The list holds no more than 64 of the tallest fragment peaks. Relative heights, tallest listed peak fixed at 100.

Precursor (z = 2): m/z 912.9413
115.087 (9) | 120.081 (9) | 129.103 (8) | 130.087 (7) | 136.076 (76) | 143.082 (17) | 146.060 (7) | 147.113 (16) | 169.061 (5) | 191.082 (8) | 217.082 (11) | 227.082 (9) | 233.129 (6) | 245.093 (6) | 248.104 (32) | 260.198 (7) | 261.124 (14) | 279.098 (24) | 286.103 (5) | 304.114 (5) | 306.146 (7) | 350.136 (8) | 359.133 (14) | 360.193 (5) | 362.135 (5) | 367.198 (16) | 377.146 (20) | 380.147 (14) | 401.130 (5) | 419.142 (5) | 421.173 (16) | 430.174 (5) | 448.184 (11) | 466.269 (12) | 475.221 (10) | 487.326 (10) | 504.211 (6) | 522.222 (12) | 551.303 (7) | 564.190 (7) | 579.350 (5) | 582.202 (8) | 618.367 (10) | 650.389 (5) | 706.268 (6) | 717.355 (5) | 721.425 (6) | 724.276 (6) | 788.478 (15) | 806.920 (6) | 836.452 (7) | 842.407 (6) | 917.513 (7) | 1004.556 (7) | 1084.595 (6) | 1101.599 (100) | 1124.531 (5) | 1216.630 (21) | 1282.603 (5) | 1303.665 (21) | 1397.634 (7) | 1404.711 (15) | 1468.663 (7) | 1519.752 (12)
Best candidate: AAYDTSDPSEGLMNLLK (0.99)
Share of listed intensity explained: 64%
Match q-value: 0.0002
From protein: Calcyclin-binding protein (CACYBP, A0A8V0YGN9)
Protein's organism: Gallus gallus
Order not fixed by the main ion series: G11-L12, N14-L15
Ions assigned: 115.087 -> a2 | 129.103 -> y1-H2O | 130.087 -> y1-NH3 | 136.076 -> Imm-Y | 143.082 -> b2 | 147.113 -> y1 | 217.082 -> internal DT | 260.198 -> y2 | 279.098 -> internal YD | 286.103 -> internal DTS-H2O | 304.114 -> internal DTS | 306.146 -> b3 | 350.136 -> internal AYD | 362.135 -> internal YDT-H2O | 380.147 -> internal YDT | 419.142 -> internal DTSD | 421.173 -> b4 | 487.326 -> y4 | 504.211 -> b5-H2O | 522.222 -> b5 | 551.303 -> y10^2 | 618.367 -> y5 | 706.268 -> b7-H2O | 724.276 -> b7 | 788.478 -> y7 | 917.513 -> y8 | 1004.556 -> y9 | 1101.599 -> y10 | 1216.630 -> y11 | 1303.665 -> y12 | 1404.711 -> y13 | 1519.752 -> y14

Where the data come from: Sample conditions: organism: Gallus gallus; fraction: high-pH fraction 7. Enzyme used for proteolysis: trypsin. Spectra were acquired by HCD fragmentation; the instrument was Q Exactive.